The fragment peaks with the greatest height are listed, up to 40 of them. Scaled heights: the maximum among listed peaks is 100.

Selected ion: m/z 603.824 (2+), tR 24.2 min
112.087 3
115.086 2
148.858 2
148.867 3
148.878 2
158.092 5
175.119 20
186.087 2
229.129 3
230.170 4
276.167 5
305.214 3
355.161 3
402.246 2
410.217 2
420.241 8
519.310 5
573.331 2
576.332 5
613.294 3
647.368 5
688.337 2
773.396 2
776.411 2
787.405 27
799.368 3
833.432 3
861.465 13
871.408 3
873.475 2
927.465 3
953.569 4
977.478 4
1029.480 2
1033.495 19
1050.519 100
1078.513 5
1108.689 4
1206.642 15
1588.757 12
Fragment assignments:
175.119  y1
688.337  y6
787.405  y7
420.241  b1
519.310  b2
647.368  b3
776.411  b4
833.432  b5
158.092  y1-NH3
229.129  y2-NH3
1206.642  prec
112.087  imm. R-NH3
305.214  whole tag
Rank 1: [TMTpro]-DVQEGQAR [99%]
Modified residues: a TMTpro tag on the N-terminus
Monoisotopic mass: 1205.6325 Da
Share of listed intensity explained: 32%
Backbone bonds with an ion: 6 of 7
Neutral mass: 1205.633 Da
Residues whose order the peaks leave open: Q6-A7

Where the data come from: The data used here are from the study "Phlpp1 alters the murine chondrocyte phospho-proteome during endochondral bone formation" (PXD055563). This one is from Mus musculus. Recorded for this sample: material: chondrocytes; extract: total protein (unenriched); fraction: 08. The digesting enzyme was trypsin. The instrument was Orbitrap Fusion Lumos.